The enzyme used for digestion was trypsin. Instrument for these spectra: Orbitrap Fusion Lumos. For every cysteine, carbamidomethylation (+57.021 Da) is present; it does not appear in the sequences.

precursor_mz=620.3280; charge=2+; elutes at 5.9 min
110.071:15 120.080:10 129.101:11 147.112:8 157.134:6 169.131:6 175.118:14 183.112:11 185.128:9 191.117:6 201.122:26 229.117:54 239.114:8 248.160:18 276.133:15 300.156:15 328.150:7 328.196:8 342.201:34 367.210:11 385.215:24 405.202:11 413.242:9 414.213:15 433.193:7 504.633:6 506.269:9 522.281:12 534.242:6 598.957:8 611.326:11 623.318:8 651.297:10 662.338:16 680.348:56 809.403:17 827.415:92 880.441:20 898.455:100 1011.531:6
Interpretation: LDIAFGTHHTK 0.99
Molecular formula: C56H86N16O16
Intensity explained: 89%
Bond coverage: 9 of 10
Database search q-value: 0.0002
Ion assignments: y8 898.455 | y7 827.415 | y6 680.348 | b2 229.117 | b3 342.201 | a2 201.122 | y3 385.215 | y8-H2O 880.441 | y2 248.160 | y7-H2O 809.403 | y6-H2O 662.338 | int AFG 276.133 | int DIA 300.156 | y7(2+) 414.213 | Imm-H 110.071 | y4 522.281 | y3-H2O 367.210 | y7-H2O(2+) 405.202 | y1-H2O 129.101 | parent-H2O(2+) 611.326 | Imm-F 120.080 | int IA 185.128 | b4 413.242 | y9(2+) 506.269 | int TH 239.114 | y1 147.112 | y5 623.318 | int GTHH 433.193 | y9 1011.531 | int IA-CO 157.134